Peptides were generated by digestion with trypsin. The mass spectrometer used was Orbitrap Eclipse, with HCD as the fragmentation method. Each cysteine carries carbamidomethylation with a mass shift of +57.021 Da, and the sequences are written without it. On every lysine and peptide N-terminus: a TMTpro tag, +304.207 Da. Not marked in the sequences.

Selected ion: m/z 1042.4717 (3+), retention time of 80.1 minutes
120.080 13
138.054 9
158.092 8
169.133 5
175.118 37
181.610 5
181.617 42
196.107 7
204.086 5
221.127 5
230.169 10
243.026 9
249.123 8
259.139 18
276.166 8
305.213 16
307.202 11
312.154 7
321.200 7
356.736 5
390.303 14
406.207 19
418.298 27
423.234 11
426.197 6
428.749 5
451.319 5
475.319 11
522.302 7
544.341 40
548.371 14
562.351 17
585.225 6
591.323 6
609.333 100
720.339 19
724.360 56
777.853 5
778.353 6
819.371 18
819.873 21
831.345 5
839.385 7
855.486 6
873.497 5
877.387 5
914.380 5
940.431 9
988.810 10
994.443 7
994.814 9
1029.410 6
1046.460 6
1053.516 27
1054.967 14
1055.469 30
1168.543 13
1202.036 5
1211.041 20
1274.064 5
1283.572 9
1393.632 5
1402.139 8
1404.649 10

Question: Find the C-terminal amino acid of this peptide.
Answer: Arginine, symbol R.

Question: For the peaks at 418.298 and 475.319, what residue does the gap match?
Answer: The spacing of 57.021 matches glycine (G), whose residue mass is 57.021.

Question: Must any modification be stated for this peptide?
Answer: Yes. Present: phosphorylation on S3 and oxidation on M11.

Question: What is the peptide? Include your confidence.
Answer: LGS[Phospho]PVDNLEDM[Oxidation]DRDDLTDDSVFTR
Assignment confidence: 99%

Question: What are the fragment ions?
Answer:
m/z 175.118: y1+
m/z 276.166: y2+
m/z 423.234: y3+
m/z 522.302: y4+
m/z 609.333: y5+
m/z 724.360: y6+
m/z 839.385: y7+
m/z 940.431: y8+
m/z 1053.516: y9+
m/z 1168.543: y10+
m/z 1283.572: y11+
m/z 720.339: y12++
m/z 777.853: y13++
m/z 418.298: b1+
m/z 475.319: b2+
m/z 158.092: y1-NH3+
m/z 259.139: y2-NH3+
m/z 406.207: y3-NH3+
m/z 591.323: y5-H2O+
m/z 544.341: b3-H3PO4+
m/z 855.486: b6-H3PO4+
m/z 390.303: a1+
m/z 221.127: FT-CO internal
m/z 249.123: FT internal
m/z 312.154: PVD internal
m/z 426.197: PVDN internal
m/z 120.080: imm F
m/z 305.213: intact tag
m/z 778.353: y13++ iso1

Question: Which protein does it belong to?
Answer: Zinc finger protein 318 (ZNF318, Q5VUA4), residues 171 to 194.

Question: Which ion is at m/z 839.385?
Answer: m/z 839.385: y7+, the last 7 residues (DDSVFTR), charge 1+.

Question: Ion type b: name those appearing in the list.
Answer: b1 and b2.